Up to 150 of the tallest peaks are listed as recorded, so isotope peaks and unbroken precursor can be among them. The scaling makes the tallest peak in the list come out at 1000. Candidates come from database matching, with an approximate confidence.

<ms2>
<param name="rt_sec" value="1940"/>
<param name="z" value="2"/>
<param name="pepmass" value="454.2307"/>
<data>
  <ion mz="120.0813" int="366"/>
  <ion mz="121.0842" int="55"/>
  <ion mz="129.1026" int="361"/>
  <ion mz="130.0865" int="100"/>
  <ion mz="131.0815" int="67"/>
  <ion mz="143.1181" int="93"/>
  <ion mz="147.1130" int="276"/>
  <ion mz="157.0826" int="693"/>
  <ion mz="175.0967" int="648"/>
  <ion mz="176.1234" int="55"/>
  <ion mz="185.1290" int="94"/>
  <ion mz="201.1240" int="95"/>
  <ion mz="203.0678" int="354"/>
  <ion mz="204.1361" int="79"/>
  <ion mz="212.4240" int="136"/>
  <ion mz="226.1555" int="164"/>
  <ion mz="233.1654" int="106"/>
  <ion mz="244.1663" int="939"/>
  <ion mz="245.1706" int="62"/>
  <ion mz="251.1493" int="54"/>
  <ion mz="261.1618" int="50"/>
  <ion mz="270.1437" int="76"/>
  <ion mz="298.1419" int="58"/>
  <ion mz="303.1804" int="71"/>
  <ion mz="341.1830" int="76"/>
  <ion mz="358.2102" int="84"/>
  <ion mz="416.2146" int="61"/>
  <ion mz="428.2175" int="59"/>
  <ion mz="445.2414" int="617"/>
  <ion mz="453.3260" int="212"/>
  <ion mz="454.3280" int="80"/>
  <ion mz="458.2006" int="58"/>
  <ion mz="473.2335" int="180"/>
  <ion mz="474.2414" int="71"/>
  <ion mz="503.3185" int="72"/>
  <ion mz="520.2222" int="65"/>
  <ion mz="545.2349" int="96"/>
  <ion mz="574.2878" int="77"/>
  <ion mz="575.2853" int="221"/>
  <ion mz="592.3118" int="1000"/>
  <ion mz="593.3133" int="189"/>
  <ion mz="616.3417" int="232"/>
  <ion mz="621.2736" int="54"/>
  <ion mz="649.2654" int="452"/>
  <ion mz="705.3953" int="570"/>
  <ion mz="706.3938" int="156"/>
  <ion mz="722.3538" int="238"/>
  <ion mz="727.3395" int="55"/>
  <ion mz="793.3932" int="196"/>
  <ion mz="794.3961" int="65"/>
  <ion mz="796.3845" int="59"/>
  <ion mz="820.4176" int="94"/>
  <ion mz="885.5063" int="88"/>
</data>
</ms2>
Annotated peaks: y1 +K 147.1130, y2 +P 244.1663, y3 +N 358.2102, y4 +S 445.2414, y5 +F 592.3118, y6 +L 705.3953, y7 +D 820.4176, b2 +SD 203.0678, y1-H2O 129.1026, y1-NH3 130.0865, y2-H2O 226.1555, y3-NH3 341.1830, y4-NH3 428.2175, y5-NH3 575.2853, b3-H2O 298.1419, internal LF-CO 233.1654, internal LF 261.1618, immonium F 120.0813, immonium F M+1 121.0842, y2 M+1 245.1706, y5 M+1 593.3133, y6 M+1 706.3938
Best match: SDLFSNPK (0.99)
PTMs: none; Calculated monoisotopic mass: 906.4447 Da; Matched intensity: 57%; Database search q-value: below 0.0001; Source protein: Oligopeptide transport system permease protein OppC (BruAb2_0687, Q577U0); Position in protein: 129-136; Species: Brucella abortus; Precursor neutral mass: 906.447 Da; Order taken from the database: none

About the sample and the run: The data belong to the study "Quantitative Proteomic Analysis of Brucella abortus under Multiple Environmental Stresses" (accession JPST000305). The sample was taken from Brucella abortus. Sample details: strain: 104-M; material: cells. The proteins underwent trypsin digestion. The peptides were measured on Q Exactive.